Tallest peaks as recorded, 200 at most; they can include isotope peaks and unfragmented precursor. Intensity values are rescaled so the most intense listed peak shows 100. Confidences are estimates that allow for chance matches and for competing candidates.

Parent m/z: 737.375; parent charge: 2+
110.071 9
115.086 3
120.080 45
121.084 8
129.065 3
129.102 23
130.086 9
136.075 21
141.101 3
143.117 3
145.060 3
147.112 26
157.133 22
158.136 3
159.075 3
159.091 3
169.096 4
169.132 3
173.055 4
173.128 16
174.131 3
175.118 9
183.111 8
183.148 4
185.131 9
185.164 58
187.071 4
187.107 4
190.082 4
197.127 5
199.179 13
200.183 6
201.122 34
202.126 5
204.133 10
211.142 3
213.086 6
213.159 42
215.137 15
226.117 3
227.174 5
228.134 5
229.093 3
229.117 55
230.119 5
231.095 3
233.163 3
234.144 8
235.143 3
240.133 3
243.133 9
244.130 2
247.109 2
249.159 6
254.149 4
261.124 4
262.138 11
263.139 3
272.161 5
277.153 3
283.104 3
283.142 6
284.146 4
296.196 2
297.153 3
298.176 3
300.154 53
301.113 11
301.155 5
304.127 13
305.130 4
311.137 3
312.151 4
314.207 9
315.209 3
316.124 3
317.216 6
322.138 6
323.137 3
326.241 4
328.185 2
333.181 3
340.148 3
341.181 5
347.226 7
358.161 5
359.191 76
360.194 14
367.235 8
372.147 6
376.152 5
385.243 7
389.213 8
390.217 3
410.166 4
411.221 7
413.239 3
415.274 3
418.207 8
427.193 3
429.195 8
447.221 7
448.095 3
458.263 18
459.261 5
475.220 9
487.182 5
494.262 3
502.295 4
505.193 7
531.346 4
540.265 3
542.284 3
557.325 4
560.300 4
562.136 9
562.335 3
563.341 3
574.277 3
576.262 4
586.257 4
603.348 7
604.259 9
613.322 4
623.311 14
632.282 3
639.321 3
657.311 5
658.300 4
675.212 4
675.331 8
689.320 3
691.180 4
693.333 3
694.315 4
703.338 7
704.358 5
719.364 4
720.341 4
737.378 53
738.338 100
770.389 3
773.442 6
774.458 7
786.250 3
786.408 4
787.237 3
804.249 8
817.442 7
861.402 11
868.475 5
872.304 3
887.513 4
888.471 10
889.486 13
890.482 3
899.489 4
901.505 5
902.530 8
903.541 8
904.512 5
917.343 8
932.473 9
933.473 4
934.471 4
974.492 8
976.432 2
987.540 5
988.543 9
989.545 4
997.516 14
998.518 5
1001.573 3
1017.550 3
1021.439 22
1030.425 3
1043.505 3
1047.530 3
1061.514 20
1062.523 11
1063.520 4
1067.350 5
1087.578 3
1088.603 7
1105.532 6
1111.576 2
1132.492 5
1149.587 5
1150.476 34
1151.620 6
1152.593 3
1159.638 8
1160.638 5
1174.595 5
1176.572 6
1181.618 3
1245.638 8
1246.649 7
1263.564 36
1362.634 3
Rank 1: LDAIEDLM[Oxidation]VVPDK
Reliability: confident
Mods: oxidation on M8; Matched intensity: 35%; Backbone bonds with an ion: 11 of 12; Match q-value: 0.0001; Source protein: DNA mismatch repair protein Msh6 (MSH6, P52701); Position in protein: 792-804; Species: Homo sapiens; Measured neutral mass: 1472.735 Da; Order not shown by the fragments: L1-D2
Fragment assignments: y3 (359.191), b2 (229.117), prec²⁺ (737.378), b3 (300.154), a2 (201.122), y1 (147.112), y1-H2O (129.102), y9 (1061.514), y4 (458.263), y9-CH4SO (997.516), y11²⁺ (623.311), internal LM[Oxidation]V (360.194), y2 (262.138), y9+i (1062.523), y8 (932.473), y1-NH3 (130.086), internal DLM[Oxidation]V (475.220), y11 (1245.638), internal DAIE (429.195), a4 (385.243), y11+i (1246.649), internal EDLM[Oxidation] (505.193), y7 (817.442), internal VVPD (411.221), y3-H2O (341.181), b3+i (301.155), a3 (272.161), y6 (704.358), internal DLM[Oxidation] (376.152), y9-CH4SO+i (998.518), internal LM[Oxidation]VV (459.261), y10 (1174.595), internal IED (358.161), b6 (657.311), y8-CH4SO (868.475), b2+i (230.119), a2+i (202.126), y5 (557.325), y8+i (933.473), y9+2i (1063.520), y8+2i (934.471), y2+i (263.139), b4 (413.239), y9-H2O (1043.505), internal IED-H2O (340.148), b5 (542.284), b7 (770.389), internal VVP (296.196), y2-H2O (244.130)

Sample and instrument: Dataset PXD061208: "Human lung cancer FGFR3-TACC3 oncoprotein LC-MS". Species sampled: Homo sapiens. Recorded for this sample: strain: A549; material: cell lysate immunoprecipitate; genotype: FGFR3 overexpression; extract: anti-FLAG immunoprecipitation. The peptides come from proteins digested with trypsin. Peptides were fragmented with HCD and the spectra were recorded on Orbitrap Exploris 480.